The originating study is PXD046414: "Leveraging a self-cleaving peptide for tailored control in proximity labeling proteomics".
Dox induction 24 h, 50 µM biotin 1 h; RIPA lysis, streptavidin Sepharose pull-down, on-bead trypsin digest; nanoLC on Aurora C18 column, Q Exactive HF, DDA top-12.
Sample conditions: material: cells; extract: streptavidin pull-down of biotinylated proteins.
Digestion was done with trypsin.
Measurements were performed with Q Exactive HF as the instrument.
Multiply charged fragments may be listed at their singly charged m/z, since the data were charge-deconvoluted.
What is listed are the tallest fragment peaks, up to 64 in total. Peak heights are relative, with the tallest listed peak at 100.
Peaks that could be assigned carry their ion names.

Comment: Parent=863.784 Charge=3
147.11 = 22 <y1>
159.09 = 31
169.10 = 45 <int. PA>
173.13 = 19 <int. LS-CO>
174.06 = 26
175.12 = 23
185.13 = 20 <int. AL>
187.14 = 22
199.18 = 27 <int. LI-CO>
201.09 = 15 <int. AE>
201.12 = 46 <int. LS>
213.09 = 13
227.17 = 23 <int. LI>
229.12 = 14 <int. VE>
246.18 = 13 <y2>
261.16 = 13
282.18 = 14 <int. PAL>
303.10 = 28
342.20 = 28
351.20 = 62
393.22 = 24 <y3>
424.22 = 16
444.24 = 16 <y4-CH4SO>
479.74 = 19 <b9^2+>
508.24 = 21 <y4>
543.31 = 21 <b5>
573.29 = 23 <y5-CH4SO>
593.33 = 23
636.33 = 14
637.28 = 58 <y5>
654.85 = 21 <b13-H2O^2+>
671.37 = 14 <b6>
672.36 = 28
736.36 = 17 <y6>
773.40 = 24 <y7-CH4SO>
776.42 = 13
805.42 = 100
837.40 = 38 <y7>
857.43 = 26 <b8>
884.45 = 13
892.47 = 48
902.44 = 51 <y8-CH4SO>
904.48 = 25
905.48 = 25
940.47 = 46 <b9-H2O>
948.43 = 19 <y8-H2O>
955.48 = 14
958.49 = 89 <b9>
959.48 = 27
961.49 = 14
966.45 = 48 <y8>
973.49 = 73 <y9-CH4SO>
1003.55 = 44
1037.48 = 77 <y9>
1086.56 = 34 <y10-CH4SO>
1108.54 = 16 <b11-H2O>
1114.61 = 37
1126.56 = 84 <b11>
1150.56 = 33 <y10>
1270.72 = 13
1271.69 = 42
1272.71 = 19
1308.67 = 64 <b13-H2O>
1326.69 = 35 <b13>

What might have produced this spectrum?
  KAETIQADTPALSLIAETVEDM[Oxidation]VK [high, 99%]

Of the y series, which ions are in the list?
y1, y2, y3, y4, y5, y6, y7, y8, y9 and y10.